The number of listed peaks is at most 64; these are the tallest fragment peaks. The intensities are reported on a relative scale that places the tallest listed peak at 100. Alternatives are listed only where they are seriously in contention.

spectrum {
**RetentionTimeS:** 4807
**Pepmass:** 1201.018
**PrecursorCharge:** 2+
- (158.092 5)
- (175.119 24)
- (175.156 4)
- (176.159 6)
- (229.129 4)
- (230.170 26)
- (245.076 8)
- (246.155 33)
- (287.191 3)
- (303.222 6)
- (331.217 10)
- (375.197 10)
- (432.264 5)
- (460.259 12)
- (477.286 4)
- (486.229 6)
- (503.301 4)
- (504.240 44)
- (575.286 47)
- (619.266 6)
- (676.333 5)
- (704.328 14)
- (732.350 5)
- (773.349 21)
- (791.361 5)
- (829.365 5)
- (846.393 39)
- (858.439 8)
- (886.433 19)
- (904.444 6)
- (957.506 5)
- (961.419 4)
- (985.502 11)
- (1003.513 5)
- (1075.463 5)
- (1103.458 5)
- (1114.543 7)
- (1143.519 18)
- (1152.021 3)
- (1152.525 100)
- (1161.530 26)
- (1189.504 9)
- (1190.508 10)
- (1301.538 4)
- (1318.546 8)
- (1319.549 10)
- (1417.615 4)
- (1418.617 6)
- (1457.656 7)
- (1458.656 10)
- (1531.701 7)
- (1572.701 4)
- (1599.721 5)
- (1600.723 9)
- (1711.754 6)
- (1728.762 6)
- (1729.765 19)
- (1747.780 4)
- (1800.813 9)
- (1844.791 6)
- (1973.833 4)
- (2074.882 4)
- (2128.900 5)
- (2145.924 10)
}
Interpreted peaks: 158.09 is y(1)-NH3, 175.12 is y(1), 229.13 is y(2)-NH3, 230.17 is cleaved tag, 245.08 is internal ED, 246.16 is y(2), 303.22 is a(1), 331.22 is b(1), 375.20 is y(3), 432.26 is a(2), 460.26 is b(2), 486.23 is y(4)-H2O, 504.24 is y(4), 575.29 is b(3), 619.27 is y(5), 676.33 is a(4), 704.33 is b(4), 732.35 is y(6), 773.35 is b(5)-H3PO4, 829.37 is y(7)-NH3, 846.39 is y(7), 886.43 is b(6)-H3PO4, 961.42 is y(8), 985.50 is b(7)-H3PO4, 1075.46 is y(9), 1114.54 is b(8)-H3PO4, 1152.02 is p-H3PO4++, 1189.50 is y(10), 1190.51 is y(10) 13C, 1318.55 is y(11), 1319.55 is y(11) 13C, 1417.62 is y(12), 1418.62 is y(12) 13C, 1457.66 is b(11)-H3PO4, 1458.66 is b(11)-H3PO4 13C, 1599.72 is y(14)-H3PO4, 1600.72 is y(14)-H3PO4 13C, 1728.76 is y(15)-H3PO4
Top hit: [+229.1629]-TEDES[+79.9663]LVENNDNIDEEAR
Confidence in the match: 99%
Mods: a TMT 6/10/11-plex tag on the N-terminus and phosphorylation on S5 | Formula: C90[13C]4H151N25[15N]O45P | Monoisotopic mass: 2400.0169 Da | Intensity explained: 62% | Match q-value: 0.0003 | Species: Homo sapiens | Neutral mass: 2400.021 Da | Order not shown by the fragments: S5-L6

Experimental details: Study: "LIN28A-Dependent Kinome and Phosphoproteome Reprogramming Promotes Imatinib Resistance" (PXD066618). The biological material was derived from Homo sapiens. Recorded for this sample: material: cells; medium: IMDM with GlutaMAX and 10% fetal bovine serum; extract: pSer/pThr phosphopeptides (Ti4+-IMAC). Protein cleavage by trypsin. How were the spectra acquired? On Q Exactive Plus, using HCD.